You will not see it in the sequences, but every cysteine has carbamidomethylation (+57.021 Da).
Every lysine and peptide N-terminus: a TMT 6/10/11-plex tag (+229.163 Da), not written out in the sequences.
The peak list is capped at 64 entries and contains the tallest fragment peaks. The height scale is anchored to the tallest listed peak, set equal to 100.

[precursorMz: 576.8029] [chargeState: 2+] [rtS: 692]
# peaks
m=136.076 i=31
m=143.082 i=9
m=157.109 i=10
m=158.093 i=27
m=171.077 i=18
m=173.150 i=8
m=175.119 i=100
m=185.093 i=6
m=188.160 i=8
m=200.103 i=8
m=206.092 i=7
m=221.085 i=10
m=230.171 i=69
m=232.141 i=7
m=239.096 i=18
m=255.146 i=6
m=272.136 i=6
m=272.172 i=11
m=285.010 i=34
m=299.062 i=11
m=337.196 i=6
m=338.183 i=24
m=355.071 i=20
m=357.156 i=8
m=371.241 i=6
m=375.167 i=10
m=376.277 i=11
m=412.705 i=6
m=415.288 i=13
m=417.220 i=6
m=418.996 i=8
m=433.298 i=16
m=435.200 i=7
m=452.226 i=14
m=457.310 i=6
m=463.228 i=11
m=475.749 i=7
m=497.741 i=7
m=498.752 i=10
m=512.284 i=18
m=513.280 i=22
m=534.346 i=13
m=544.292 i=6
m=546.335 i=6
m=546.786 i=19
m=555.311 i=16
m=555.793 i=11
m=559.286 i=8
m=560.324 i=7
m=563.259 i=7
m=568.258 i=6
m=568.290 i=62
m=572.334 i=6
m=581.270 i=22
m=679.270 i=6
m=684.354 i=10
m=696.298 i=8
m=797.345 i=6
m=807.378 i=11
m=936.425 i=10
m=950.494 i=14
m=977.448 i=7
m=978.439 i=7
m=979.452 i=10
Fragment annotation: y1 175.119 | y2 338.183 | y3 452.226 | y4 581.270 | y5 696.298 | b2 457.310 | b3 572.334 | y1-H2O 157.109 | y1-NH3 158.093 | y3-NH3 435.200 | y4-H2O 563.259 | y5-NH3 679.270 | b3-NH3 555.311 | b4-NH3 684.354 | precursor-NH3(2+) 568.290 | Y immonium 136.076 | intact tag 230.171
Match: ARDENYR
Assignment confidence: 0.99
Chemical formula: C45[13C]4H78N15[15N]O16
Mass error: +2.3 ppm
Share of listed intensity explained: 46%
Backbone bonds with an ion: 5 of 6
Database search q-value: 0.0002
Source protein: Vitamin K epoxide reductase complex subunit 1 (Vkorc1, Q9CRC0)
Species: Mus musculus

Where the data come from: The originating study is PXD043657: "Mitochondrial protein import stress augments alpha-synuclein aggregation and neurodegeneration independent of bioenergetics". Source species: Mus musculus. Sample conditions: material: spinal cord, Triton X-100 insoluble fraction; extract: 0.5% Triton X-100 insoluble fraction. Digestion enzyme: trypsin. Instrument of acquisition: Orbitrap Fusion Lumos.